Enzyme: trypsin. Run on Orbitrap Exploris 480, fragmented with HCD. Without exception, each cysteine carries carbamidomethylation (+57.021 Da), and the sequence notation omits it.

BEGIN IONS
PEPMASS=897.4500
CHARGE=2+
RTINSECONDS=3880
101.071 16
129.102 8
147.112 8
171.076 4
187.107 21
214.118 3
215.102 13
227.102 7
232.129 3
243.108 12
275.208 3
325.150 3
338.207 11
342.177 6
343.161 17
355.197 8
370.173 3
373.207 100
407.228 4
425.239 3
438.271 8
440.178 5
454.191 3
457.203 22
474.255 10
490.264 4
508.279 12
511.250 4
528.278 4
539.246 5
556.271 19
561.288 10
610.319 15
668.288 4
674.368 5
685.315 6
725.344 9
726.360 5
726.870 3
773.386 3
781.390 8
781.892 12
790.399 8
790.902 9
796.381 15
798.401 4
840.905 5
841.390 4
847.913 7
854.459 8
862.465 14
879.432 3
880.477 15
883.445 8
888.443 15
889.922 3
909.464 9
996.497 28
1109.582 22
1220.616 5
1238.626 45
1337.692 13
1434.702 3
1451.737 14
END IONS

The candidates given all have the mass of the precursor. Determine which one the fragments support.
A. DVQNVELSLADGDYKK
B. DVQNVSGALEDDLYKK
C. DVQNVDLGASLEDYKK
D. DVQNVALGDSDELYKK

The answer is A.

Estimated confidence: very strong
Peak assignments:
y1 147.112
y2 275.208
y3 438.271
y5 610.319
y6 725.344
y7 796.381
y8 909.464
y9 996.497
y10 1109.582
y11 1238.626
y12 1337.692
y13 1451.737
y14++ 790.399
b2 215.102
b3 343.161
b4 457.203
b5 556.271
b6 685.315
b7 798.401
y1-H2O 129.102
y11-H2O 1220.616
y13-NH3 1434.702
y14-H2O++ 781.390
y14-NH3++ 781.892
b3-H2O 325.150
b4-NH3 440.178
b5-NH3 539.246
b6-NH3 668.288
a2 187.107
a5 528.278
precursor-H2O++ 888.443
internal NV 214.118
internal QN 243.108
internal VQN 342.177
immonium Q 101.071
y14++ iso1 790.902